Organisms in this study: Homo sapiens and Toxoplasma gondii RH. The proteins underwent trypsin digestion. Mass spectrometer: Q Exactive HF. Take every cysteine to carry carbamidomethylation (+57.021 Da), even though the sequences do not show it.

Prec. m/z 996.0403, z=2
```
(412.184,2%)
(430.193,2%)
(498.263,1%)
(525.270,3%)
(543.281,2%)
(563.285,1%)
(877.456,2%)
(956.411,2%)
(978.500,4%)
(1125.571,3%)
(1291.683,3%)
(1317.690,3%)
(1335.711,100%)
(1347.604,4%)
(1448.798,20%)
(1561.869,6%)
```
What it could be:
1) SEAAALLPLFTSTVCAALR, strong, 90%
Modifications: only the fixed ones; Calculated monoisotopic mass: 1990.0557 Da; Cleavages seen: 6 of 18; Protein match: AP complex subunit beta (BN1205_090420, B9QK09); Taxon: Toxoplasma gondii
Ion assignments: 412.184 -> b5-H2O, 430.193 -> b5, 525.270 -> b6-H2O, 543.281 -> b6, 563.285 -> y10²⁺, 877.456 -> y8, 978.500 -> y9, 1125.571 -> y10, 1317.690 -> y12-H2O, 1335.711 -> y12, 1448.798 -> y13, 1561.869 -> y14